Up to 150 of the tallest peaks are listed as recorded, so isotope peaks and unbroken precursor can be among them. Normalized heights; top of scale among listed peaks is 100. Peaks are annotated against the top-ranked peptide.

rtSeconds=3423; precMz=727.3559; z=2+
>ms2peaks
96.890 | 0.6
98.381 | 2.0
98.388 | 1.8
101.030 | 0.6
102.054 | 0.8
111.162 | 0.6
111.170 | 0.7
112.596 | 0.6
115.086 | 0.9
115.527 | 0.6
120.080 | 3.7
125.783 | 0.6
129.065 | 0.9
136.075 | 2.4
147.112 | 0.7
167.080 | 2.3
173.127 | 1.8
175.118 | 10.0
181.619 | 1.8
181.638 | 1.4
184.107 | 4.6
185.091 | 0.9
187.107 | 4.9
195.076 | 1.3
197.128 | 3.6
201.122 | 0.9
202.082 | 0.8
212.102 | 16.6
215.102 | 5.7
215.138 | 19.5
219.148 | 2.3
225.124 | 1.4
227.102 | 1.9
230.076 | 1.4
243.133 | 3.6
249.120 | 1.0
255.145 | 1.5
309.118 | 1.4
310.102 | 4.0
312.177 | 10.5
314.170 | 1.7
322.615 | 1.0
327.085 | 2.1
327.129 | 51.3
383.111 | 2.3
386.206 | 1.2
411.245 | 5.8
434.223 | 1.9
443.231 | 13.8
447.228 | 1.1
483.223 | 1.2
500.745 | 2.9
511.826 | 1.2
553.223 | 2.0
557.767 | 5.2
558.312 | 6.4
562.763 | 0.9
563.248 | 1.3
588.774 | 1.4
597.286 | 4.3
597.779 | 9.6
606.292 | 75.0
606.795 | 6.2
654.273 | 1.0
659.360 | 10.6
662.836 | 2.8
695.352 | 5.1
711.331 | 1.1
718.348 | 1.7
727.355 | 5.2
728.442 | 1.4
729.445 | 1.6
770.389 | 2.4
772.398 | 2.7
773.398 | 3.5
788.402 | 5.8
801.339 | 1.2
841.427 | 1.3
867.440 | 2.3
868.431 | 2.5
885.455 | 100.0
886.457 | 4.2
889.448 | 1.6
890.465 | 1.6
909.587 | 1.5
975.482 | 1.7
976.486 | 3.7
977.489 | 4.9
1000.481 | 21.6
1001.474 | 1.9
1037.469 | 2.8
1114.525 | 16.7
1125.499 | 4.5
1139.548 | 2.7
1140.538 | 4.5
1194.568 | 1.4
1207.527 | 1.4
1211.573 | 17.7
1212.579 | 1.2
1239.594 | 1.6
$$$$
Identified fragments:
  175.118 y1
  312.177 y2
  411.245 y3
  558.312 y4
  659.360 y5
  788.402 y6
  885.455 y7
  443.231 y7^2
  1000.481 y8
  500.745 y8^2
  1114.525 y9
  557.767 y9^2
  1211.573 y10
  606.292 y10^2
  662.836 y11^2
  243.133 b2
  770.389 y6-18
  867.440 y7-18
  868.431 y7-17
  434.223 y7-18^2
  597.286 y10-18^2
  597.779 y10-17^2
  225.124 b2-18
  1125.499 b10-17
  102.054 a1
  215.138 a2
  718.348 precursor-18^2
  727.355 precursor^2
  184.107 internal PN-28
  202.082 internal ND-28
  212.102 internal PN
  227.102 internal PE
  230.076 internal ND
  327.129 internal PND
  553.223 internal PNDPE
  654.273 internal PNDPET
  120.080 imm(F)
  606.795 y10^2+i
  886.457 y7+i
  1212.579 y10+i
Interpretation: ELPNDPETFVHR
Match probability: 0.99
Also possible: none in contention
Modified residues: none; Formula: C64H96N18O21; Theoretical neutral mass: 1452.6997 Da; Mass error: -1.7 ppm; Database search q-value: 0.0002; Order not shown by the fragments: none

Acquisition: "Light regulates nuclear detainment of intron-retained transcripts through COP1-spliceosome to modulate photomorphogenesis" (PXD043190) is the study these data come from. Sample from Arabidopsis thaliana. Experimental condition: genotype: DCS2 overexpression (YFP tag); treatment: immunoprecipitation bait DCS2 (YFP tag). Proteolytic enzyme: trypsin. Acquisition details: instrument Orbitrap Fusion, fragmentation HCD.